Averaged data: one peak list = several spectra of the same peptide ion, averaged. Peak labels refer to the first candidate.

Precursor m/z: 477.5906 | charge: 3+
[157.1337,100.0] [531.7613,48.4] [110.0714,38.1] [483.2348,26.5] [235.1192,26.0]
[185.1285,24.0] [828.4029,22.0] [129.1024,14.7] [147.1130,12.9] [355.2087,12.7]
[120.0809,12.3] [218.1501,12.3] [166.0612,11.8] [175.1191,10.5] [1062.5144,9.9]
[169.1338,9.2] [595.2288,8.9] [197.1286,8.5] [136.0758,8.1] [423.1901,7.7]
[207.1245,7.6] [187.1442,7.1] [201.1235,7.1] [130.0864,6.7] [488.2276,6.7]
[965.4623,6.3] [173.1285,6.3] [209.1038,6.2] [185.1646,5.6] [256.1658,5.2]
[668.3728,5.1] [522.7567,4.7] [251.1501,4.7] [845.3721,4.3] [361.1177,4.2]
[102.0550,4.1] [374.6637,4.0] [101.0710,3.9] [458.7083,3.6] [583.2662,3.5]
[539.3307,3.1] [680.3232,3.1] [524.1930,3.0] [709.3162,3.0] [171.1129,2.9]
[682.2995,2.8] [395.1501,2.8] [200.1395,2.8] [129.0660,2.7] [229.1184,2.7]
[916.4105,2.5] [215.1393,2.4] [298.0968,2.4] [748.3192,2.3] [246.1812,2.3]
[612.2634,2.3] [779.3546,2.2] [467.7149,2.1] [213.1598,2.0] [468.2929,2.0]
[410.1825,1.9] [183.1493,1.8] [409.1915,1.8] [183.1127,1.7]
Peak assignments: 147.1130 [y1 +K], 218.1501 [y2 +A], 355.2087 [y3 +H], 468.2929 [y4 +I], 539.3307 [y5 +A], 668.3728 [y6 +E], 828.4029 [y7 +C[Carbamidomethyl]], 965.4623 [y8 +H], 483.2348 [y8++], 1062.5144 [y9 +P], 531.7613 [y9++], 185.1285 [b2 +AI], 256.1658 [b3 +A], 129.1024 [y1-H2O], 130.0864 [y1-NH3], 200.1395 [y2-H2O], 201.1235 [y2-NH3], 522.7567 [y9-H2O++], 157.1337 [a2], 207.1245 [PH-CO internal], 209.1038 [HA internal], 235.1192 [PH internal], 251.1501 [IH internal], 298.0968 [HC[Carbamidomethyl] internal], 361.1177 [C[Carbamidomethyl]EA internal], 395.1501 [PHC[Carbamidomethyl] internal], 524.1930 [PHC[Carbamidomethyl]E internal], 595.2288 [PHC[Carbamidomethyl]EA internal], 102.0550 [imm. E], 110.0714 [imm. H]
Peptide candidates:
1) AIAIPHC[Carbamidomethyl]EAIHAK	0.99
Formula: C63H103N19O17S
Cleavages seen: 11 of 12
Protein match: PTS system galactitol-specific EIIA component (gatA, P69828)
Protein positions: 57-69
Organism: Escherichia coli
Order not fixed by the main ion series: A1-I2

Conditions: Taxonomy: Escherichia coli. Fragmentation: HCD.